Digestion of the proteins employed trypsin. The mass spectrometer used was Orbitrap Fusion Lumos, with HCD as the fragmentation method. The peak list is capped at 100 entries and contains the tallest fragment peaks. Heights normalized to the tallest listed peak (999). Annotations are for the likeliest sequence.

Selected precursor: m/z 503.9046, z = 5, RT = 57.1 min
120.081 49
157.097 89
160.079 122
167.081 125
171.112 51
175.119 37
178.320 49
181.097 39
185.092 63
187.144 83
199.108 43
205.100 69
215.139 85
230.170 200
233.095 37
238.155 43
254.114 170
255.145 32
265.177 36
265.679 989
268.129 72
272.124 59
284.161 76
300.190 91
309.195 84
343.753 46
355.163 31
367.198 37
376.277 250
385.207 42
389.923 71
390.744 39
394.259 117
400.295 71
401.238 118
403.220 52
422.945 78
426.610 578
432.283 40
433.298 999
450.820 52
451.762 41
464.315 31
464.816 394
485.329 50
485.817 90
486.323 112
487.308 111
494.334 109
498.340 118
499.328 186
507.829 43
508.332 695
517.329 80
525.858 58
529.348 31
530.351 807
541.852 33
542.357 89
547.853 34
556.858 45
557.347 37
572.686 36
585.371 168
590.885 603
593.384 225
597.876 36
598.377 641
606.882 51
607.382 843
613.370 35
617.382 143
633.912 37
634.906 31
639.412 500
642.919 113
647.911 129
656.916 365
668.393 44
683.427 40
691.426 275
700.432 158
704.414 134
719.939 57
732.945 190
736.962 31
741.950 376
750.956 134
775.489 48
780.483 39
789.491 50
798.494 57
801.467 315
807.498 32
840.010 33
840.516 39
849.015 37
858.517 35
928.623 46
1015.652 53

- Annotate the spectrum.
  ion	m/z
int(SP-CO)	157.097
int(SP-H2O)	167.081
int(PT-CO)	171.112
int(PT-H2O)	181.097
int(SP)	185.092
int(TL-CO)	187.144
int(PT)	199.108
int(TL)	215.139
tag ion	230.170
int(PSS-H2O)	254.114
y(3)²⁺	265.679
int(PSS)	272.124
y(4)-H2O²⁺	300.190
y(4)²⁺	309.195
b(2)²⁺	343.753
y(1)	376.277
int(SPTV)	385.207
b(3)²⁺	400.295
y(6)²⁺	401.238
int(STLT)	403.220
y(2)	433.298
y(7)²⁺	451.762
b(4)²⁺	464.816
b(5)-H2O²⁺	499.328
b(5)²⁺	508.332
y(3)	530.351
b(6)-H2O²⁺	547.853
b(6)²⁺	556.858
b(7)-H2O²⁺	598.377
b(7)²⁺	607.382
y(4)	617.382
b(8)-H2O²⁺	647.911
b(8)²⁺	656.916
b(9)-H2O²⁺	691.426
b(9)²⁺	700.432
y(5)	704.414
b(10)-H2O²⁺	741.950
b(10)²⁺	750.956
b(11)-H2O²⁺	798.494
y(6)	801.467
b(11)²⁺	807.498
b(12)-H2O²⁺	849.015
b(4)	928.623
b(5)	1015.652

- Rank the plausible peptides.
  [TMT6plex]-VK[TMT6plex]LESPTVSTLTPSSPGK[TMT6plex], probability 0.99

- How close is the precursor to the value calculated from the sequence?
  -0.4 ppm, based on a calculated m/z of 503.9048.

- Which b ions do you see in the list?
  b2, b3, b4, b5, b6, b7, b8, b9, b10 and b11.

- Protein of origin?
  Pyrroline-5-carboxylate reductase 2 (PYCR2, Q96C36), residues 290 to 307.

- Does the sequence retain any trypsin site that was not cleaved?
  Yes, 1; the enzyme did not cut after K2.